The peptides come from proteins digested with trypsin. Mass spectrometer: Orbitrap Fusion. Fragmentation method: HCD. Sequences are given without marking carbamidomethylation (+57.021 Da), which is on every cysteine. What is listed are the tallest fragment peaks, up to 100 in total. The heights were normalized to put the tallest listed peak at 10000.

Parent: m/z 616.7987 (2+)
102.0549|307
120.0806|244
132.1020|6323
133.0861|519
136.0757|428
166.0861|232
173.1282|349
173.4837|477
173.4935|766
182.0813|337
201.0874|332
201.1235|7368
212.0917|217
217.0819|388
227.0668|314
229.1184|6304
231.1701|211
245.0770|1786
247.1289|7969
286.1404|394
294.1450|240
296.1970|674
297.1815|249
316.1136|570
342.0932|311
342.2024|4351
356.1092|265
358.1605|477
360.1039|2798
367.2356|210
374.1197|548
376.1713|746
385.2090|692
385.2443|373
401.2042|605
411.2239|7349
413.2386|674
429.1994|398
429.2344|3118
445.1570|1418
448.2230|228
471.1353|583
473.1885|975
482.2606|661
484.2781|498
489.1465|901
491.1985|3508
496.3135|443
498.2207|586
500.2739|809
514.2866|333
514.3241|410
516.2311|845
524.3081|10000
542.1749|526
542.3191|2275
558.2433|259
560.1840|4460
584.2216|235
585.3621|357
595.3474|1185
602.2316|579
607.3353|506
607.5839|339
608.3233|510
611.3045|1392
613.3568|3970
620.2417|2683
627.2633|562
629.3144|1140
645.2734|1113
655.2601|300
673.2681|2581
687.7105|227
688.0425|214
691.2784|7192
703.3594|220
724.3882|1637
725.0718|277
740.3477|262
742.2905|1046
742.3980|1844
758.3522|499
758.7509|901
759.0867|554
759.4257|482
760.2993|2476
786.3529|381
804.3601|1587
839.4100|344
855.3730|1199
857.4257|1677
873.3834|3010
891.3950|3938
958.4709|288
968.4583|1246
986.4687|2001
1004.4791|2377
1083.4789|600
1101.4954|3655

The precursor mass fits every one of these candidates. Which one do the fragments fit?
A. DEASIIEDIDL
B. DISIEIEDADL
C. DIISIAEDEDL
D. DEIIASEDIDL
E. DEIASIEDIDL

Which one? C, DIISIAEDEDL. Per candidate, the matched b and y ions number 10 for A, 8 for B, 18 for C, 9 for D and 11 for E.

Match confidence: almost certain, 99%
Peaks accounted for:
524.3081 b5-18
247.1289 y2
201.1235 a2
411.2239 b4-18
691.2784 y6
132.1020 y1
229.1184 b2
342.2024 b3
613.3568 b6
891.3950 y8
1101.4954 b10
491.1985 y4
429.2344 b4
873.3834 y8-18
360.1039 int DED
620.2417 y5
673.2681 y6-18
1004.4791 y9
542.3191 b5
986.4687 b9
742.3980 b7
245.0770 int ED
857.4257 b8
724.3882 b7-18
804.3601 y7
445.1570 int AEDE
968.4583 b9-18
595.3474 b6-18
473.1885 y4-18
489.1465 int EDED
376.1713 y3
401.2042 int SIAE
1083.4789 b10-18
602.2316 y5-18
316.1136 int AED
374.1197 int EDE
358.1605 y3-18
514.3241 a5
429.1994 int IAED
217.0819 int ED-28
786.3529 y7-18
385.2443 int ISIA
585.3621 a6
839.4100 b8-18
201.0874 int AE
227.0668 int ED-18
342.0932 int DED-18
102.0549 imm. E
958.4709 a9
356.1092 int EDE-18